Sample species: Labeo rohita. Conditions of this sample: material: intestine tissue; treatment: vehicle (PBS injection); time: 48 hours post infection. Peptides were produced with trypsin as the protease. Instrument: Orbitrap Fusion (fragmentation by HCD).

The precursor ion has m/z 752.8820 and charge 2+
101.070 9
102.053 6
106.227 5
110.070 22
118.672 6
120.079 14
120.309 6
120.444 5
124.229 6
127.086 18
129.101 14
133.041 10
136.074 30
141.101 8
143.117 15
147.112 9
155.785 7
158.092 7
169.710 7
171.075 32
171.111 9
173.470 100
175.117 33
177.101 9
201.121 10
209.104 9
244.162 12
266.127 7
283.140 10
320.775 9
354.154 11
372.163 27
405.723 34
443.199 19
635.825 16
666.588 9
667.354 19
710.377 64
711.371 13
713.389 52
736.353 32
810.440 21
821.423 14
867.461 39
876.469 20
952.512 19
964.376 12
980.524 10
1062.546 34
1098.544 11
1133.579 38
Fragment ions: 175.12 (y1 +R); 876.47 (y8); 1062.55 (y9 +W); 1133.58 (y10 +A); 635.83 (y11²⁺ +H); 372.16 (b3 +AYH); 443.20 (b4 +A); 158.09 (y1-NH3); 354.15 (b3-H2O); 102.05 (immonium E); 110.07 (immonium H); 136.07 (immonium Y)
Possible sequences: {"AYHAWSETSILAR": "fairly confident"}
Chemical formula: C68H101N19O20 | Theoretical neutral mass: 1503.7470 Da | Order taken from the database: A1-Y2, S6-A12